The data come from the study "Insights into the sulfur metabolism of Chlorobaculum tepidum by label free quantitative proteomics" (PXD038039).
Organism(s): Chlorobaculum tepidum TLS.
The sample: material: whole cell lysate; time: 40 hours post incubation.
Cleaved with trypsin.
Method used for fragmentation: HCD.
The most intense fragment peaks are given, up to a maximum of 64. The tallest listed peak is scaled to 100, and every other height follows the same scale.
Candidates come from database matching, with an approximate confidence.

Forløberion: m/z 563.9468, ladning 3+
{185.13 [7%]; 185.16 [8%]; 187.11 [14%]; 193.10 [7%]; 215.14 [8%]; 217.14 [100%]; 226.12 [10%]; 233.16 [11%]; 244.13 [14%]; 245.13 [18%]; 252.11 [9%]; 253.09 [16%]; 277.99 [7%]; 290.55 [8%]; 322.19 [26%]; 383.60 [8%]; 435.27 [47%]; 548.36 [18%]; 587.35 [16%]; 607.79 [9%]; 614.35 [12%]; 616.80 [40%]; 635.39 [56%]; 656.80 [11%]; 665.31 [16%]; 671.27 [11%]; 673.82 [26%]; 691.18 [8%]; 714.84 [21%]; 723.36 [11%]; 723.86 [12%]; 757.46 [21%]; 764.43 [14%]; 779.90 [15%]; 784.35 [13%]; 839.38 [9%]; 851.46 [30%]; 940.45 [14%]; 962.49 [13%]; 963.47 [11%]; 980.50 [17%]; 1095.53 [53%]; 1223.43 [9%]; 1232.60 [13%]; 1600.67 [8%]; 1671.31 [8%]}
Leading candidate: MLVNHDESESLLFR
Est. probability: 0.99
Chemical formula: C73H116N20O24S; Cleavages seen: 12 of 13; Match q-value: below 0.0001; Order not fixed by the main ion series: F13-R14
Explained peaks: 217.14 (a2); 245.13 (b2); 252.11 (NH internal); 253.09 (HD internal); 322.19 (y2); 435.27 (y3); 548.36 (y4); 607.79 (y10-H2O++); 616.80 (y10++); 635.39 (y5); 665.31 (y11-NH3++); 673.82 (y11++); 714.84 (y12-NH3++); 723.36 (y12++); 723.86 (y12++ M+1); 764.43 (y6); 779.90 (y13++); 839.38 (b7); 851.46 (y7); 962.49 (y8-H2O); 963.47 (y8-NH3); 980.50 (y8); 1095.53 (y9); 1232.60 (y10)